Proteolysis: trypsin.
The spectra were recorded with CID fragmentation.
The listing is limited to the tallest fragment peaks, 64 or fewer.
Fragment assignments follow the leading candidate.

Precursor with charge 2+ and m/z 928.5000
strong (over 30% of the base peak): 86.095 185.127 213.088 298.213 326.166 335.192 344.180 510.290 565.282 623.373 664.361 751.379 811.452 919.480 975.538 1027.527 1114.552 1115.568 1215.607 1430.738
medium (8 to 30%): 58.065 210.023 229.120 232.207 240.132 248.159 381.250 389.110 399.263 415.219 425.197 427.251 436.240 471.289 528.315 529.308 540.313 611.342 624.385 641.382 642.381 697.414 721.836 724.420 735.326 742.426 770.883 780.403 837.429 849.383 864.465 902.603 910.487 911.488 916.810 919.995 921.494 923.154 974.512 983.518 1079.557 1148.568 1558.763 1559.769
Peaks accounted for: 248.159 -> y2; 335.192 -> y3; 436.240 -> y4; 565.282 -> y5; 664.361 -> y6; 751.379 -> y7; 864.465 -> y8; 1027.527 -> y9; 1114.552 -> y10; 1215.607 -> y11; 1558.763 -> y14; 185.127 -> b2; 298.213 -> b3; 427.251 -> b4; 641.382 -> b6; 742.426 -> b7; 770.883 -> y14-H2O 2+; 510.290 -> b5-H2O; 623.373 -> b6-H2O; 724.420 -> b7-H2O; 811.452 -> b8-H2O; 974.512 -> b9-H2O; 919.480 -> precursor-H2O 2+; 919.995 -> precursor-NH3 2+; 344.180 -> internal-LET; 415.219 -> internal-ALET; 86.095 -> immonium L/I; 1559.769 -> y14 M+1
Suggested sequence: LALETLTSYLSVETSTK (confident, 99%)
Modified residues: none
Formula: C82H138N18O30
Calculated mass: 1854.9826 Da
Precursor mass error: +1.5 ppm
Explained intensity: 57%
Bond coverage: 13 of 16
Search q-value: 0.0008